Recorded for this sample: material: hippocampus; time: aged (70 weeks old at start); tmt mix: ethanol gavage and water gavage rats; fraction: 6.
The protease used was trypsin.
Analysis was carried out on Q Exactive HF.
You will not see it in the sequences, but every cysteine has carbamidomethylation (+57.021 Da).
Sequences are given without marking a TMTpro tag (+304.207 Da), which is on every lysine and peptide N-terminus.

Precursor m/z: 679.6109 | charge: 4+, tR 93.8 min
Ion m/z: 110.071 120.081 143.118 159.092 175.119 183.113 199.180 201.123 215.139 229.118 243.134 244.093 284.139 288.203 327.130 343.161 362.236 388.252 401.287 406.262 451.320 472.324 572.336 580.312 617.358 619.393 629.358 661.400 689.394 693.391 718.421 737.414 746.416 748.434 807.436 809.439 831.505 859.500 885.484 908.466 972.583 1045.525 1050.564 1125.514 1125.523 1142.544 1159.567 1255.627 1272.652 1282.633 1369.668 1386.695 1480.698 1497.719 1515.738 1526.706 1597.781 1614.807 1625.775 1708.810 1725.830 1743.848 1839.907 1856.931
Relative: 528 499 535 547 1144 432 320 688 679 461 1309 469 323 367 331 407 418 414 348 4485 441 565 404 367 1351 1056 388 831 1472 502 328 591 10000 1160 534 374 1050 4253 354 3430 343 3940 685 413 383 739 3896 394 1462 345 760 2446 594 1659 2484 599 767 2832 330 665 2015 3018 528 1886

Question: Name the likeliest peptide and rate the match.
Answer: TPWGIIEVENLNHCEFALLR
Confidence in the match: confident, 99%

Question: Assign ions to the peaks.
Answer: 110.071 is immonium H; 120.081 is immonium F; 159.092 is immonium W; 175.119 is y1; 201.123 is internal EV-CO; 215.139 is internal IE-CO; 229.118 is internal EV; 243.134 is internal IE; 244.093 is internal EN; 284.139 is internal PW; 288.203 is y2; 343.161 is internal VEN; 401.287 is y3; 406.262 is b1; 472.324 is y4; 619.393 is y5; 661.400 is a3; 689.394 is b3; 718.421 is a4; 746.416 is b4; 748.434 is y6; 831.505 is a5; 859.500 is b5; 908.466 is y7; 972.583 is b6; 1045.525 is y8; 1142.544 is y9-NH3; 1159.567 is y9; 1255.627 is y10-NH3; 1272.652 is y10; 1369.668 is y11-NH3; 1386.695 is y11; 1497.719 is y12-H2O; 1515.738 is y12; 1597.781 is y13-NH3; 1614.807 is y13; 1725.830 is y14-H2O; 1743.848 is y14; 1839.907 is y15-NH3; 1856.931 is y15

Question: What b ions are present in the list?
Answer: b1, b3, b4, b5 and b6.

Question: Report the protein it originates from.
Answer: Neuronal-specific septin-3 (Septin3, Q9WU34), residues 282 to 301 (not unique: other genes encoding it, 1).